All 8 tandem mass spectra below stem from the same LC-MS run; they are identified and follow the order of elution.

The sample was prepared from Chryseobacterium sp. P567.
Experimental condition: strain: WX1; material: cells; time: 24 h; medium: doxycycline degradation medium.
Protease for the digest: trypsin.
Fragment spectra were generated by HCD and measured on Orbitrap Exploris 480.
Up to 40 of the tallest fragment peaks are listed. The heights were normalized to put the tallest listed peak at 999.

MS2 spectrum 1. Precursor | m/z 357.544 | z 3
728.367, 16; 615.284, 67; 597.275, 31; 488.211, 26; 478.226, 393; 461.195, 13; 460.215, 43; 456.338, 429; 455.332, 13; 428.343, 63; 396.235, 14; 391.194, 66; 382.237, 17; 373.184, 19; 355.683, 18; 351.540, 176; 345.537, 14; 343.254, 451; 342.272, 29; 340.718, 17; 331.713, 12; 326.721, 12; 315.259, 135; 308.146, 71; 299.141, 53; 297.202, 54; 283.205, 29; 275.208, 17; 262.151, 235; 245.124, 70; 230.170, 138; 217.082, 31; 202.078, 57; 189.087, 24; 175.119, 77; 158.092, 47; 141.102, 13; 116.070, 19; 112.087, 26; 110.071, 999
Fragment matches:
  175.119 y1 +R
  262.151 y2 +S
  391.194 y3 +E
  478.226 y4 +S
  615.284 y5 +H
  308.146 y5^2+
  728.367 y6 +I
  343.254 b1 +(tmt)-I
  456.338 b2 +I
  297.202 b3^2+ +H
  340.718 b4^2+ +S
  158.092 y1-NH3
  245.124 y2-NH3
  373.184 y3-H2O
  460.215 y4-H2O
  461.195 y4-NH3
  597.275 y5-H2O
  299.141 y5-H2O^2+
  355.683 y6-H2O^2+
  331.713 b4-H2O^2+
  396.235 b5-H2O^2+
  315.259 a1
  428.343 a2
  351.540 precursor-H2O^3+
  189.087 internal SE-CO
  217.082 internal SE
  110.071 imm(H)
  112.087 imm(R-NH3)
  230.170 whole tag
Peptide: (tmt)-IIHSESR (confidence 0.99)
Molecular formula: C43[13C]4H80N13[15N]O14 | Residues whose order the peaks leave open: none

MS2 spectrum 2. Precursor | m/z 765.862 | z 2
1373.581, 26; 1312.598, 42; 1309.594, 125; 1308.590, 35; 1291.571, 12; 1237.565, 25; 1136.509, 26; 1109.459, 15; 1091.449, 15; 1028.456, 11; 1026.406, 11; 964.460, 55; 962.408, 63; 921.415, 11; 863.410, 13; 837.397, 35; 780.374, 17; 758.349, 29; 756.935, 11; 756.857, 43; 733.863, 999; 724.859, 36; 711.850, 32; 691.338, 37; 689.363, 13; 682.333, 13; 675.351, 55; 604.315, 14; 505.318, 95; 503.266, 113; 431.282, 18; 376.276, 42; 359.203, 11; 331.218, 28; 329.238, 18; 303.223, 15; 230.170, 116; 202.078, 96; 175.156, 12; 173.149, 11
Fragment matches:
  376.276 y1 +K(tmt)
  505.318 y2 +E
  780.374 y4 +C(cam)D
  1028.456 y6 +TM(ox)
  331.218 b1 +(tmt)-T
  503.266 b3 +GD
  604.315 b4 +T
  1026.406 b7 +M(ox)C(cam)D
  863.410 y5-CH4SO
  964.460 y6-CH4SO
  1136.509 y8-CH4SO
  962.408 b7-CH4SO
  1091.449 b8-CH4SO
  303.223 a1
  733.863 precursor-CH4SO^2+
  756.857 precursor-H2O^2+
  230.170 whole tag
Peptide: (tmt)-TGDTM(ox)C(cam)DEK(tmt) (confidence 0.99)
Molecular formula: C55[13C]8H105N13[15N]2O24S2 | Residues whose order the peaks leave open: G2-D3, C6-D7

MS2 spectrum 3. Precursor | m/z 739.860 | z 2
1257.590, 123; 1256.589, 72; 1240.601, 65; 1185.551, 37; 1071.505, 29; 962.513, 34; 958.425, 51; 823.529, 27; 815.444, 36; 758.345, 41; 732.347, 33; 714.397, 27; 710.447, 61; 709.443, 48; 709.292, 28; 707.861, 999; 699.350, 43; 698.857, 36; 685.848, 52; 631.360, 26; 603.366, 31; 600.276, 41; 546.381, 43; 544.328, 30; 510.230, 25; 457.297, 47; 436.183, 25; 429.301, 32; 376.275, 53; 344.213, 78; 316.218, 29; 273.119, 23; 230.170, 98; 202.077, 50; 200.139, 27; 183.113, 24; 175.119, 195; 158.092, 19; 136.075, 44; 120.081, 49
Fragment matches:
  175.119 y1 +R
  600.276 y4 +FYD
  344.213 b1 +(tmt)-N
  457.297 b2 +L
  544.328 b3 +S
  631.360 b4 +S
  158.092 y1-NH3
  273.119 y2-NH3
  436.183 y3-NH3
  958.425 y8-CH4SO
  1071.505 y9-CH4SO
  714.397 b5-CH4SO
  815.444 b6-CH4SO
  962.513 b7-CH4SO
  1240.601 b9-CH4SO
  316.218 a1
  429.301 a2
  603.366 a4
  707.861 precursor-CH4SO^2+
  120.081 imm(F)
  136.075 imm(Y)
  230.170 whole tag
Peptide: (tmt)-NLSSM(ox)TFYDR (confidence 0.99)
Molecular formula: C61[13C]4H100N15[15N]O21S | Residues whose order the peaks leave open: M5-T6, F7-D9

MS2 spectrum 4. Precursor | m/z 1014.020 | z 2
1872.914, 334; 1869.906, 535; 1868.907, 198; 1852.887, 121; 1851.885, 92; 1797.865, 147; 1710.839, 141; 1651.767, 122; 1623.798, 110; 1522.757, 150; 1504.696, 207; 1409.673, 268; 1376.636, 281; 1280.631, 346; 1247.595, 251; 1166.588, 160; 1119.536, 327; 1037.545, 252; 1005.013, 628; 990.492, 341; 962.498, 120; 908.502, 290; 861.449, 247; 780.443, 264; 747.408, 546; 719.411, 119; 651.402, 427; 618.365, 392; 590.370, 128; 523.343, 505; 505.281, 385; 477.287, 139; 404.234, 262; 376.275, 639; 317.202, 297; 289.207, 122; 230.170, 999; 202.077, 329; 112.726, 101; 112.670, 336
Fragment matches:
  376.275 y1 +K(tmt)
  523.343 y2 +F
  651.402 y3 +Q
  780.443 y4 +E
  908.502 y5 +Q
  1037.545 y6 +E
  1166.588 y7 +E
  1280.631 y8 +N
  1409.673 y9 +E
  1522.757 y10 +L
  1623.798 y11 +T
  1710.839 y12 +S
  317.202 b1 +(tmt)-S
  404.234 b2 +S
  505.281 b3 +T
  618.365 b4 +L
  747.408 b5 +E
  861.449 b6 +N
  990.492 b7 +E
  1119.536 b8 +E
  1247.595 b9 +Q
  1376.636 b10 +E
  1504.696 b11 +Q
  1651.767 b12 +F
  289.207 a1
  477.287 a3
  590.370 a4
  719.411 a5
  962.498 a7
  1005.013 precursor-H2O^2+
  230.170 whole tag
Peptide: (tmt)-SSTLENEEQEQFK(tmt) (confidence 0.99)
Molecular formula: C81[13C]8H141N19[15N]2O32 | Residues whose order the peaks leave open: none

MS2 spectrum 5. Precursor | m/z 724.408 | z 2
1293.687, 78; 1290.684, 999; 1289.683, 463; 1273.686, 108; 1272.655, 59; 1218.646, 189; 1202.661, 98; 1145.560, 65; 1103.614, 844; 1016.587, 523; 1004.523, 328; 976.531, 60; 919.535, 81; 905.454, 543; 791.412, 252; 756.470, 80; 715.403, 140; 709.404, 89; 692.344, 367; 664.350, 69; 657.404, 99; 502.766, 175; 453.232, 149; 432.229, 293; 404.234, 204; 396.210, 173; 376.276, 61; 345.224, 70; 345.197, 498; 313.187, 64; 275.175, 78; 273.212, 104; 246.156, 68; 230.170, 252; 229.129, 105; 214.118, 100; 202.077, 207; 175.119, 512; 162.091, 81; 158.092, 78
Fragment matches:
  175.119 y1 +R
  246.156 y2 +A
  345.224 y3 +V
  657.404 y6 +NVV
  756.470 y7 +V
  919.535 y8 +Y
  1016.587 y9 +P
  345.197 b1 +(tmt)-D
  432.229 b2 +S
  692.344 b4 +PY
  791.412 b5 +V
  905.454 b6 +N
  1004.523 b7 +V
  1202.661 b9 +VV
  1273.686 b10 +A
  158.092 y1-NH3
  229.129 y2-NH3
  404.234 a2
  664.350 a4
  976.531 a7
  715.403 precursor-H2O^2+
  214.118 internal VN
  313.187 internal VNV
  230.170 whole tag
Peptide: (tmt)-DSPYVNVVVAR (confidence 0.99)
Molecular formula: C62[13C]4H107N16[15N]O19 | Residues whose order the peaks leave open: none

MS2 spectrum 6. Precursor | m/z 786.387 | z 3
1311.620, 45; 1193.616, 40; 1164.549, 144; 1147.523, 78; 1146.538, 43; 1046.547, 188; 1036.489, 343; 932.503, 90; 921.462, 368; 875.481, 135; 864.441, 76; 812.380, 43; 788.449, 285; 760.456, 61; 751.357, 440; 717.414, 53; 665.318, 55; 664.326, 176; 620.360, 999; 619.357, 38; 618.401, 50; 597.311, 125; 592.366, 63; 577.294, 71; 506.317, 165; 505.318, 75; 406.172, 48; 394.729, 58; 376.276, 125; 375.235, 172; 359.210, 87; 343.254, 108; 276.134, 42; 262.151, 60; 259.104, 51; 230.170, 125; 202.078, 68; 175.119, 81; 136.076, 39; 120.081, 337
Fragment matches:
  175.119 y1 +R
  262.151 y2 +S
  375.235 y3 +L
  577.294 y5 +SD
  664.326 y6 +S
  751.357 y7 +S
  864.441 y8 +L
  921.462 y9 +G
  1036.489 y10 +D
  1164.549 y11 +Q
  1311.620 y12 +F
  343.254 b1 +(tmt)-L
  506.317 b2 +Y
  620.360 b3 +N
  717.414 b4 +P
  788.449 b5 +A
  875.481 b6 +S
  932.503 b7 +G
  1046.547 b8 +N
  1193.616 b9 +F
  1146.538 y11-H2O
  1147.523 y11-NH3
  592.366 a3
  760.456 a5
  259.104 internal SGN
  276.134 internal FQ
  406.172 internal SGNF
  120.081 imm(F)
  136.076 imm(Y)
  230.170 whole tag
Peptide: (tmt)-LYNPASGNFQDGLSSSDLSR (confidence 0.99)
Molecular formula: C98[13C]4H158N27[15N]O36 | Residues whose order the peaks leave open: S16-D17

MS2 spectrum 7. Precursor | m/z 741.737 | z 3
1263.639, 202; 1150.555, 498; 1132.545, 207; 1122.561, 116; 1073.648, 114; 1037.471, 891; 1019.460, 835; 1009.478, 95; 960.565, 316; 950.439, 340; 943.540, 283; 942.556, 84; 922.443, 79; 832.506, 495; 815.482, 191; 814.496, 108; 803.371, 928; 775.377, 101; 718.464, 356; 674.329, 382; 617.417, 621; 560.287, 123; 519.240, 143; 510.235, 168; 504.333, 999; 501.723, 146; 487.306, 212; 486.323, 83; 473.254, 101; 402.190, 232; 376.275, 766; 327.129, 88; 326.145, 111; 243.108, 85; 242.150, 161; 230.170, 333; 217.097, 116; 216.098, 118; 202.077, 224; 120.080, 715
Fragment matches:
  376.275 y1 +K(tmt)
  504.333 y2 +Q
  617.417 y3 +L
  718.464 y4 +T
  832.506 y5 +N
  960.565 y6 +Q
  1073.648 y7 +I
  473.254 b2 +(tmt)-EN
  560.287 b3 +S
  674.329 b4 +N
  803.371 b5 +E
  950.439 b6 +F
  1037.471 b7 +S
  1150.555 b8 +I
  1263.639 b9 +I
  486.323 y2-H2O
  487.306 y2-NH3
  814.496 y5-H2O
  815.482 y5-NH3
  942.556 y6-H2O
  943.540 y6-NH3
  1019.460 b7-H2O
  1132.545 b8-H2O
  775.377 a5
  922.443 a6
  1009.478 a7
  1122.561 a8
  216.098 internal NT
  242.150 internal IQ
  243.108 internal QN
  120.080 imm(F)
  230.170 whole tag
Peptide: (tmt)-ENSNEFSIIQNTLQK(tmt) (confidence 0.99)
Molecular formula: C91[13C]8H161N23[15N]2O32 | Residues whose order the peaks leave open: E1-N2

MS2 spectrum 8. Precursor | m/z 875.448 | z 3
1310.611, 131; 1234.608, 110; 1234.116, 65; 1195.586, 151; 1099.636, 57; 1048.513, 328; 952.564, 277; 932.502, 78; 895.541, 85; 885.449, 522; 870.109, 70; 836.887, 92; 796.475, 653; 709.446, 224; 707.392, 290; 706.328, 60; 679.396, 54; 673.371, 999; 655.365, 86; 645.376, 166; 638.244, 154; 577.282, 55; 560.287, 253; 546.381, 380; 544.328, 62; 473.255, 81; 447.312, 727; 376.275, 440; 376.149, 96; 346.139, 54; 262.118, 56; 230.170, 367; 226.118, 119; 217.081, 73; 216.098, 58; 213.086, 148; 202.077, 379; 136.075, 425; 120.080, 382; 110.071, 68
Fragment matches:
  376.275 y1 +K(tmt)
  447.312 y2 +A
  546.381 y3 +V
  709.446 y4 +Y
  796.475 y5 +S
  895.541 y6 +V
  952.564 y7 +G
  1099.636 y8 +F
  473.255 b2 +(tmt)-DQ
  560.287 b3 +S
  673.371 b4 +L
  885.449 b6 +PD
  1048.513 b7 +Y
  1195.586 b8 +F
  1310.611 b9 +D
  655.365 b4-H2O
  645.376 a4
  213.086 internal PD
  216.098 internal QS
  217.081 internal DT
  262.118 internal NF
  376.149 internal PDY
  638.244 internal PDYFD
  120.080 imm(F)
  136.075 imm(Y)
  230.170 whole tag
Peptide: (tmt)-DQSLPDYFDTNFGVSYVAK(tmt) (confidence 0.99)
Molecular formula: C115[13C]8H180N24[15N]2O37 | Residues whose order the peaks leave open: D1-Q2, P5-D6, T10-N11